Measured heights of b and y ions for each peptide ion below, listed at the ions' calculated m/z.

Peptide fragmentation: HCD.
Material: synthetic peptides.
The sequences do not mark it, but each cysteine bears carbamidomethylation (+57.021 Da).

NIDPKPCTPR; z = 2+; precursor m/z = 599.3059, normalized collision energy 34
m/z 175.119; y 3; assignment y1 | m/z 228.134; y 17; assignment b2 | m/z 272.172; y 3; assignment y2 | m/z 315.655; y 9; assignment y5++ | m/z 343.161; y 8; assignment b3 | m/z 373.219; y 1; assignment y3
m/z 379.703; y 7; assignment y6++ | m/z 428.229; y 46; assignment y7++ | m/z 440.214; y 1; assignment b4 | m/z 485.742; y 5; assignment y8++ | m/z 512.250; y 1; assignment b9++ | m/z 533.250; y 2; assignment y4
m/z 542.284; y 2; assignment y9++ | m/z 630.303; y 100; assignment y5 | m/z 758.398; y 6; assignment y6 | m/z 855.451; y 80; assignment y7 | m/z 926.440; y 1; assignment b8 | m/z 970.477; y 23; assignment y8

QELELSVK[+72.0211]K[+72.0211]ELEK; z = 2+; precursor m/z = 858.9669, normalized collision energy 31
m/z 147.113; y 27; assignment y1 | m/z 258.108; y 57; assignment b2 | m/z 276.155; y 27; assignment y2 | m/z 371.193; y 37; assignment b3 | m/z 389.239; y 16; assignment y3 | m/z 500.235; y 16; assignment b4
m/z 509.295; y 6; assignment y7++ | m/z 518.282; y 29; assignment y4 | m/z 552.811; y 3; assignment y8++ | m/z 609.353; y 1; assignment y9++ | m/z 613.319; y 100; assignment b5 | m/z 718.398; y 44; assignment y5
m/z 799.420; y 1; assignment b7 | m/z 918.514; y 35; assignment y6 | m/z 1017.583; y 12; assignment y7 | m/z 1104.615; y 12; assignment y8 | m/z 1217.699; y 2; assignment y9

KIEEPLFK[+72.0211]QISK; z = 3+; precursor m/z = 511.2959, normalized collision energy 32
m/z 147.113; y 55; assignment y1 | m/z 234.145; y 49; assignment y2 | m/z 338.205; y 11; assignment y5++ | m/z 347.229; y 11; assignment y3 | m/z 371.229; y 14; assignment b3 | m/z 411.740; y 15; assignment y6++
m/z 429.242; y 33; assignment b7++ | m/z 468.282; y 2; assignment y7++ | m/z 500.271; y 100; assignment b4 | m/z 516.808; y 2; assignment y8++ | m/z 581.329; y 3; assignment y9++ | m/z 597.324; y 42; assignment b5
m/z 675.404; y 52; assignment y5 | m/z 710.408; y 37; assignment b6 | m/z 822.472; y 70; assignment y6 | m/z 857.477; y 18; assignment b7 | m/z 1057.593; y 15; assignment b8

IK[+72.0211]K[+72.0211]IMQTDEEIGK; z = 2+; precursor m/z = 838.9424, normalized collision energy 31
m/z 147.113; y 15; assignment y1 | m/z 204.134; y 28; assignment y2 | m/z 314.207; y 77; assignment b2 | m/z 317.218; y 15; assignment y3 | m/z 446.261; y 13; assignment y4 | m/z 514.324; y 100; assignment b3
m/z 575.304; y 17; assignment y5 | m/z 627.408; y 16; assignment b4 | m/z 682.342; y 6; assignment y11++ | m/z 690.330; y 5; assignment y6 | m/z 758.448; y 1; assignment b5 | m/z 782.400; y 21; assignment y12++
m/z 791.378; y 18; assignment y7 | m/z 919.437; y 18; assignment y8 | m/z 987.554; y 1; assignment b7 | m/z 1050.477; y 54; assignment y9 | m/z 1163.561; y 40; assignment y10 | m/z 1363.677; y 57; assignment y11

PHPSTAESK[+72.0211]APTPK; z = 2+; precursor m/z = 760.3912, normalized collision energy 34
m/z 147.113; y 4; assignment y1 | m/z 235.119; y 100; assignment b2 | m/z 244.166; y 17; assignment y2 | m/z 442.266; y 7; assignment y4 | m/z 513.303; y 7; assignment y5 | m/z 643.335; y 3; assignment y12++
m/z 711.865; y 4; assignment y13++ | m/z 800.451; y 5; assignment y7 | m/z 1188.611; y 8; assignment y11 | m/z 1285.663; y 60; assignment y12

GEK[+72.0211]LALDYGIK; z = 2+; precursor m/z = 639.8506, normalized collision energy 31
m/z 147.113; y 21; assignment y1 | m/z 187.071; y 21; assignment b2 | m/z 260.197; y 5; assignment y2 | m/z 317.218; y 20; assignment y3 | m/z 387.187; y 98; assignment b3 | m/z 480.282; y 44; assignment y4
m/z 500.271; y 8; assignment b4 | m/z 546.819; y 10; assignment y9++ | m/z 571.309; y 6; assignment b5 | m/z 595.309; y 26; assignment y5 | m/z 611.340; y 1; assignment y10++ | m/z 684.393; y 1; assignment b6
m/z 708.393; y 33; assignment y6 | m/z 779.430; y 100; assignment y7 | m/z 799.420; y 1; assignment b7 | m/z 892.514; y 70; assignment y8 | m/z 962.483; y 1; assignment b8 | m/z 1019.504; y 1; assignment b9
m/z 1092.630; y 18; assignment y9

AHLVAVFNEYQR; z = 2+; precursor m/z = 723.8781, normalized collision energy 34
m/z 175.119; y 9; assignment y1 | m/z 209.103; y 100; assignment b2 | m/z 303.178; y 2; assignment y2 | m/z 322.187; y 67; assignment b3 | m/z 421.256; y 11; assignment b4 | m/z 466.241; y 7; assignment y3
m/z 492.293; y 8; assignment b5 | m/z 591.361; y 2; assignment b6 | m/z 595.283; y 2; assignment y4 | m/z 688.359; y 2; assignment y11++ | m/z 709.326; y 7; assignment y5 | m/z 856.395; y 21; assignment y6
m/z 955.463; y 24; assignment y7 | m/z 1026.500; y 59; assignment y8 | m/z 1125.569; y 66; assignment y9 | m/z 1238.653; y 59; assignment y10

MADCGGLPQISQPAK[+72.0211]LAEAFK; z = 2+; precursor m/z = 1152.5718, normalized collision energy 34
m/z 147.113; y 24; assignment y1 | m/z 294.181; y 68; assignment y2 | m/z 318.112; y 19; assignment b3 | m/z 365.218; y 18; assignment y3 | m/z 494.261; y 17; assignment y4 | m/z 565.298; y 29; assignment y5
m/z 678.382; y 28; assignment y6 | m/z 800.441; y 12; assignment y14++ | m/z 878.498; y 34; assignment y7 | m/z 1046.588; y 100; assignment y9 | m/z 1174.647; y 12; assignment y10 | m/z 1261.679; y 36; assignment y11
m/z 1374.763; y 24; assignment y12 | m/z 1599.874; y 89; assignment y14

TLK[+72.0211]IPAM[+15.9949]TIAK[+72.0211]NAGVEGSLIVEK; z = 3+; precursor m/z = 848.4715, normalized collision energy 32
m/z 147.113; y 16; assignment y1 | m/z 215.139; y 14; assignment b2 | m/z 276.155; y 16; assignment y2 | m/z 313.200; y 1; assignment b5++ | m/z 348.718; y 3; assignment b6++ | m/z 375.224; y 21; assignment y3
m/z 415.255; y 100; assignment b3 | m/z 422.236; y 12; assignment b7++ | m/z 472.760; y 4; assignment b8++ | m/z 487.282; y 8; assignment y9++ | m/z 488.308; y 16; assignment y4 | m/z 528.339; y 36; assignment b4
m/z 564.820; y 1; assignment b10++ | m/z 601.392; y 7; assignment y5 | m/z 625.392; y 1; assignment b5 | m/z 664.878; y 1; assignment b11++ | m/z 688.424; y 4; assignment y6 | m/z 696.429; y 3; assignment b6
m/z 743.909; y 2; assignment y14++ | m/z 745.445; y 24; assignment y7 | m/z 757.418; y 5; assignment b13++ | m/z 800.451; y 3; assignment y15++ | m/z 843.464; y 6; assignment b7 | m/z 874.488; y 38; assignment y8
m/z 924.493; y 1; assignment y17++ | m/z 928.495; y 1; assignment b17++ | m/z 944.512; y 7; assignment b8 | m/z 973.556; y 8; assignment y9 | m/z 1008.538; y 4; assignment y19++ | m/z 1030.578; y 62; assignment y10
m/z 1057.596; y 8; assignment b9 | m/z 1065.080; y 1; assignment y20++ | m/z 1101.615; y 18; assignment y11 | m/z 1128.633; y 6; assignment b10 | m/z 1215.658; y 20; assignment y12 | m/z 1415.774; y 4; assignment y13
m/z 1486.811; y 8; assignment y14 | m/z 1599.895; y 2; assignment y15